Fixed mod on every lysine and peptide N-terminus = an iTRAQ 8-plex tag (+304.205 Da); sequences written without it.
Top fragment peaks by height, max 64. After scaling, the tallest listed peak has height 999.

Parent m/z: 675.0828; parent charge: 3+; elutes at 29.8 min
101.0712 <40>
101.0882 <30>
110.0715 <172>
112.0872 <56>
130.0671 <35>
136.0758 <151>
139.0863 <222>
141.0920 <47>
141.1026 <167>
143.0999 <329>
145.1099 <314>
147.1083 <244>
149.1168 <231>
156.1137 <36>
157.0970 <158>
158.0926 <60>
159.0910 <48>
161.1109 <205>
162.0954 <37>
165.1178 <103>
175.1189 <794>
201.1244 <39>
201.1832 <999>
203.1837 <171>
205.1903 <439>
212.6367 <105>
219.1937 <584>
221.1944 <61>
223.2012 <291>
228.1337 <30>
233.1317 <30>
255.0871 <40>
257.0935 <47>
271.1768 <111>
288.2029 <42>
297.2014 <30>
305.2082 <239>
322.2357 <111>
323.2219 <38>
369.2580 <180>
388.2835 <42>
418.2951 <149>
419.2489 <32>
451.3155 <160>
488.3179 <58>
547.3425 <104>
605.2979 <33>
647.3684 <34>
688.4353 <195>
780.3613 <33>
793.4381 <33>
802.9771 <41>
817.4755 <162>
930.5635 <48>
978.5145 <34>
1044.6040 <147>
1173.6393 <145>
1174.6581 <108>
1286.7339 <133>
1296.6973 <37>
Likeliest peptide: KIENLESLSLLR
Conf.: 99%
Share of listed intensity explained: 26%
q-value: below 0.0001
Protein match: Protein phosphatase 1 regulatory subunit 7 (A0A3Q1GTM3)
Order not fixed by the main ion series: S7-L8, S9-L10
Fragment ions: 175.1189 = y1 | 288.2029 = y2 | 488.3179 = y4 | 688.4353 = y6 | 817.4755 = y7 | 930.5635 = y8 | 1044.6040 = y9 | 1173.6393 = y10 | 1286.7339 = y11 | 369.2580 = b1²⁺ | 547.3425 = b4²⁺ | 158.0926 = y1-NH3 | 271.1768 = y2-NH3 | 802.9771 = b9-H2O²⁺ | 112.0872 = Imm-R-NH3

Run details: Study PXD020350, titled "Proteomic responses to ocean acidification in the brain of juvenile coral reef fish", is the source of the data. The sample derives from Acanthochromis polyacanthus. Sample conditions: material: whole brain; time: juvenile, 5 weeks old; extract: protein, tryptic peptides, SCX fractionated; mixed channels: control and elevated CO2 (short-term, long-term, inter-generational) for sensitive and tolerant parental phenotypes. enzyme=trypsin. Note that the instrument was Q Exactive HF.